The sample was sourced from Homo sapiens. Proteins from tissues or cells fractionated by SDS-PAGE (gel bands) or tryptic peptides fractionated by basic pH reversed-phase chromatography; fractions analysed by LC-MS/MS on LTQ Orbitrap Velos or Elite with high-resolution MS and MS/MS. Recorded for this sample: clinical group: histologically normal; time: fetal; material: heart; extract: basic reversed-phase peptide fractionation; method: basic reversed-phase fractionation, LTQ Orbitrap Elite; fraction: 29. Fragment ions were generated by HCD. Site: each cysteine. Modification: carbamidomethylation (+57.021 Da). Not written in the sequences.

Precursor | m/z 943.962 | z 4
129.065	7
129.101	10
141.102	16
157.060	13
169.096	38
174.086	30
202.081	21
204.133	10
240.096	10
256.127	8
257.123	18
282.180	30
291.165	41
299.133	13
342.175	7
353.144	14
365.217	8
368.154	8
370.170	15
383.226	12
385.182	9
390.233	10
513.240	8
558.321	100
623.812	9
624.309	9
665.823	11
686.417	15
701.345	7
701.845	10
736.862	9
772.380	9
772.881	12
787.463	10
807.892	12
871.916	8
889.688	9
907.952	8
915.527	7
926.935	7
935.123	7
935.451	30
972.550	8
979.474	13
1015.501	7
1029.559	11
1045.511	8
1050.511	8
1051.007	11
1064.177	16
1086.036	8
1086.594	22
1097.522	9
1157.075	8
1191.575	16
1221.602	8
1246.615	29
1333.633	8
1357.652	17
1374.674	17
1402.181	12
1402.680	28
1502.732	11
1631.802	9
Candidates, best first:
* NSPALTGNSQPQHQAAAAAAQQQQQCGGGGATKPAVSGK, probability 0.99
Calculated mass: 3771.8095 Da; Share of listed intensity explained: 74%; Source protein: Pre-mRNA-splicing factor 38B (PRPF38B, Q5VTL8); Stretches of unproven order: N1-S2, T6-Q10, P11-Q14, A20-Q23, G30-A31, P34-A35, G38-K39
Assignments:
GA internal: 129.065
y1-H2O: 129.101
PA-CO internal: 141.102
PA internal: 169.096
a2: 174.086
b2: 202.081
y2: 204.133
SPA internal: 256.127
QQ internal: 257.123
PAL internal: 282.180
y3: 291.165
b3: 299.133
a4: 342.175
b4-NH3: 353.144
b4: 370.170
PALT internal: 383.226
QQQ internal: 385.182
y4: 390.233
QQQQ internal: 513.240
y6: 558.321
y14++: 623.812
y14++ iso1: 624.309
y7: 686.417
y8: 787.463
y10: 915.527
y29+++: 935.123
y11: 972.550
y20++: 979.474
y12: 1029.559
y22++: 1050.511
y22++ iso1: 1051.007
y23++: 1086.036
y13: 1086.594
y34+++: 1097.522
y25++: 1157.075
y14: 1246.615
y15-NH3: 1357.652
y15: 1374.674
y29++: 1402.181
y29++ iso1: 1402.680
y16: 1502.732